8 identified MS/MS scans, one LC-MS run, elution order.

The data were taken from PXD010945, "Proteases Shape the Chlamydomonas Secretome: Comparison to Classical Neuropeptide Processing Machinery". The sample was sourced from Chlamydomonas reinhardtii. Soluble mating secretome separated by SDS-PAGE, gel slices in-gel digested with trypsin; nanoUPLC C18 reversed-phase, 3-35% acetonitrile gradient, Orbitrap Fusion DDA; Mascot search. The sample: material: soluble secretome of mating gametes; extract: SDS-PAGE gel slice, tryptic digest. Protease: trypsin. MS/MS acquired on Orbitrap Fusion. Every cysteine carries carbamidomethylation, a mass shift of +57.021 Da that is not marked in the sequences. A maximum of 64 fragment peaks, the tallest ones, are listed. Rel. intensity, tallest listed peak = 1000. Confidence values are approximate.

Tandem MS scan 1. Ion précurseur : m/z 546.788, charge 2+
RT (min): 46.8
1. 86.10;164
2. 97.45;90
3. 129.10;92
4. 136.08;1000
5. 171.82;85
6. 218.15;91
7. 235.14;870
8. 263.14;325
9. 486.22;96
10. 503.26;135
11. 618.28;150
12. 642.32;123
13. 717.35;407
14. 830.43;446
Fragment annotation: 503.26 [y5], 618.28 [y6 +D], 717.35 [y7 +V], 830.43 [y8 +L], 263.14 [b2 +VY], 129.10 [y1-H2O], 486.22 [y5-NH3], 235.14 [a2], 86.10 [imm(L/I)], 136.08 [imm(Y)]
Sequence: VYLVDQGGNK (fairly high)

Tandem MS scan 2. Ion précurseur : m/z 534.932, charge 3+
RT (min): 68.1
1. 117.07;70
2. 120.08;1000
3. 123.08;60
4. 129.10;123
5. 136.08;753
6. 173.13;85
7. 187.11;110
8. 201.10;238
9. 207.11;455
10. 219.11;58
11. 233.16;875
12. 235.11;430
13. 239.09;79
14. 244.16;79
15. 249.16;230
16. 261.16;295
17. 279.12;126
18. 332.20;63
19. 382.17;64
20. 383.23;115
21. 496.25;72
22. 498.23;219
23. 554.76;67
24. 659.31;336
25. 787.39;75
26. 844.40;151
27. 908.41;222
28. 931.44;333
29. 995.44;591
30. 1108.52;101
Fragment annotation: 908.41 [y8], 995.44 [y9 +S], 498.23 [y9++], 1108.52 [y10 +I], 554.76 [y10++], 261.16 [b2 +LF], 332.20 [b3 +A], 129.10 [y1-H2O], 787.39 [y7-CH4SO], 931.44 [y9-CH4SO], 233.16 [a2], 207.11 [internal AY-CO], 219.11 [internal FA], 235.11 [internal AY], 382.17 [internal FAY], 120.08 [imm(F)], 136.08 [imm(Y)]
Sequence: LFAYISGANEDM[Oxidation]KK (fairly high)

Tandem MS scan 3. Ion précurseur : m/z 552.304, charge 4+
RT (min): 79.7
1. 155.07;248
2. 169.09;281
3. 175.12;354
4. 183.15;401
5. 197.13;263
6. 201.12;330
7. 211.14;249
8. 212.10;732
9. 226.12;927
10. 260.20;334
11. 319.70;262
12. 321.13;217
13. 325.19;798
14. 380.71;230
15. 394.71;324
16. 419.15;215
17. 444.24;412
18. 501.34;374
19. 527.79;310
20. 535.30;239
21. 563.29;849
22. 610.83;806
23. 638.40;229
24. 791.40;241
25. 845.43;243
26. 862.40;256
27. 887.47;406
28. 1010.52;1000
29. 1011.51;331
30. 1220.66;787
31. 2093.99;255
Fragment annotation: 260.20 [y2 +LK], 501.34 [y5 +AAV], 638.40 [y6 +H], 319.70 [y6++], 1010.52 [y10], 1220.66 [y12 +PI], 610.83 [y12++], 197.13 [b2 +VP], 887.47 [b8], 444.24 [b8++], 325.19 [internal PNL], 563.29 [internal PNLTH]
Sequence: VPNLTHPQVPIGGEEHAAVLK (fairly high)

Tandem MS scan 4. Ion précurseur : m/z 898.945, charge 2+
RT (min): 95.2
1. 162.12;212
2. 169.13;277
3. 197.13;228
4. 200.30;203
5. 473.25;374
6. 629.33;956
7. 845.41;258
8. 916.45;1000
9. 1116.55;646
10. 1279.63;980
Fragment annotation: 473.25 [y5], 629.33 [y7 +GV], 845.41 [y9 +TD], 916.45 [y10 +A], 1116.55 [y12 +SL], 1279.63 [y13 +Y], 169.13 [internal PV-CO], 197.13 [internal PV]
Sequence: FSSPVYSLATDGVGPSGR (fairly high)

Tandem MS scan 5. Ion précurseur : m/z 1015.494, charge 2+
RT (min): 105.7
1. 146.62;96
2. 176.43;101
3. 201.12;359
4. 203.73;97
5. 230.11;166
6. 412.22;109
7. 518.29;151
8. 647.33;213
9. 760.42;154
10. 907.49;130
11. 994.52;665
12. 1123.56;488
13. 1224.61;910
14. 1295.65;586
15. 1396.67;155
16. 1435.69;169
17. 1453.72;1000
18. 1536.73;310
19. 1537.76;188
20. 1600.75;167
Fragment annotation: 518.29 [y4], 647.33 [y5 +E], 760.42 [y6 +I], 907.49 [y7 +F], 994.52 [y8 +S], 1123.56 [y9 +E], 1224.61 [y10 +T], 1295.65 [y11 +A], 1453.72 [y13 +GT], 1600.75 [y14 +M[Oxidation]], 201.12 [b2 +SL], 1435.69 [y13-H2O], 412.22 [b4-H2O], 230.11 [internal TQ]
Sequence: SLTQM[Oxidation]GTATESFIELTER (high)

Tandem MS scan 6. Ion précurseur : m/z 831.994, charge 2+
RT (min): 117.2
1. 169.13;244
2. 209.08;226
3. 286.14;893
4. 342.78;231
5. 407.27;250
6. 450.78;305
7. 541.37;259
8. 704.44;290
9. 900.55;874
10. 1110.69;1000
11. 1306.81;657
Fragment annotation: 541.37 [y5], 704.44 [y6 +Y], 900.55 [y8 +PV], 450.78 [y8++], 1110.69 [y10 +PL], 1306.81 [y12 +PV], 286.14 [b3 +ADV], 407.27 [internal PVPL]
Sequence: ADVAPVPLPVYPVVVK (fairly high)

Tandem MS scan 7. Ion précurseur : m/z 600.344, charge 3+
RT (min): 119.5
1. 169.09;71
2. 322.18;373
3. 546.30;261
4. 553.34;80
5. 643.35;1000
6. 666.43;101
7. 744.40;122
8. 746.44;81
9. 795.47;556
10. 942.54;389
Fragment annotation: 546.30 [y6], 643.35 [y7 +P], 322.18 [y7++], 744.40 [y8 +T], 553.34 [b5], 666.43 [b6 +L], 795.47 [b7 +E], 942.54 [b8 +F]
Sequence: SRPVILEFLTPGGGTVR (fairly high)

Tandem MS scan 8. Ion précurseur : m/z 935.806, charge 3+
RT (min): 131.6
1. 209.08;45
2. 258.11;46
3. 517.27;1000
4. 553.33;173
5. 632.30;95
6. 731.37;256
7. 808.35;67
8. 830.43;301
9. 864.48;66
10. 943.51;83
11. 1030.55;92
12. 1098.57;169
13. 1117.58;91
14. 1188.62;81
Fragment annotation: 517.27 [y5], 632.30 [y6 +D], 731.37 [y7 +V], 830.43 [y8 +V], 943.51 [y9 +L], 1030.55 [y10 +S], 1117.58 [y11 +S], 1188.62 [y12 +A], 553.33 [b6], 864.48 [b9 +PDV], 1098.57 [b11 +AY], 258.11 [internal AGE]
Sequence: LPASLAPDVAYFDAGEASSLVVDPSTGR (fairly high)